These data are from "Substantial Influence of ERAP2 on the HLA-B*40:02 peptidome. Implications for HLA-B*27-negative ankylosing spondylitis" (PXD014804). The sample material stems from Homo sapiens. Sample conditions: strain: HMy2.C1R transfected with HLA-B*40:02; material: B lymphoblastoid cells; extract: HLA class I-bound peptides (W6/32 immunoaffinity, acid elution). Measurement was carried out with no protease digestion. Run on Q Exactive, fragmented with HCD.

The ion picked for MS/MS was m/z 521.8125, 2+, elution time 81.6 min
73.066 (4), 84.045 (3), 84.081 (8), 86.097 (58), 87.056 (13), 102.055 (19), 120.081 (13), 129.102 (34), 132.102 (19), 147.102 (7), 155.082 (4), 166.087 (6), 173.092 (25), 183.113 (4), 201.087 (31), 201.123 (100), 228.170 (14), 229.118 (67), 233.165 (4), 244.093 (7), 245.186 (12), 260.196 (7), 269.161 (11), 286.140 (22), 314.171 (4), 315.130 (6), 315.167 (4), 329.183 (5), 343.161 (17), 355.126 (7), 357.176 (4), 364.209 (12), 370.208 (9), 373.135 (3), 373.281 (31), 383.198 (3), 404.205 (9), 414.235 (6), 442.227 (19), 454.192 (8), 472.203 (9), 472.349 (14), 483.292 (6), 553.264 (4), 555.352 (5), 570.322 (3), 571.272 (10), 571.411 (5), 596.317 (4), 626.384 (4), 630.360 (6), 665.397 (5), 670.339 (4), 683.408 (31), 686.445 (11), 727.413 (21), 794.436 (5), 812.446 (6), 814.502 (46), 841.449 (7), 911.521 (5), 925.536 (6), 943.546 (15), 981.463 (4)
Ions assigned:
132.10  y1 +L
245.19  y2 +L
373.28  y3 +K
472.35  y4 +V
686.45  y6 +DV
814.50  y8 +GA
943.55  y9 +E
229.12  b2 +VE
286.14  b3 +G
357.18  b4 +A
472.20  b5 +D
571.27  b6 +V
670.34  b7 +V
911.52  b9 +KL
925.54  y9-H2O
454.19  b5-H2O
553.26  b6-H2O
201.12  a2
329.18  a4
228.17  int VK
244.09  int GAD
314.17  int DVV
343.16  int GADV
373.14  int EGAD
84.05  E-H2O immonium
84.08  K-NH3 immonium
86.10  L/I immonium
102.06  E immonium
Peptide matches: {"VEGADVVKLL": 0.99}
Mods: none; Molecular formula: C47H83N11O15; Theoretical neutral mass: 1041.6070 Da; Protein: Hexokinase-1 (HK1, P19367); Residues: 180-189
Further peaks fit a co-eluting peptide: AENPFLTHL (2+, m/z 521.27): b2 201.09, y2 269.16, b3 315.13, y3 370.21, y4 483.29, y5 630.36, y6 727.41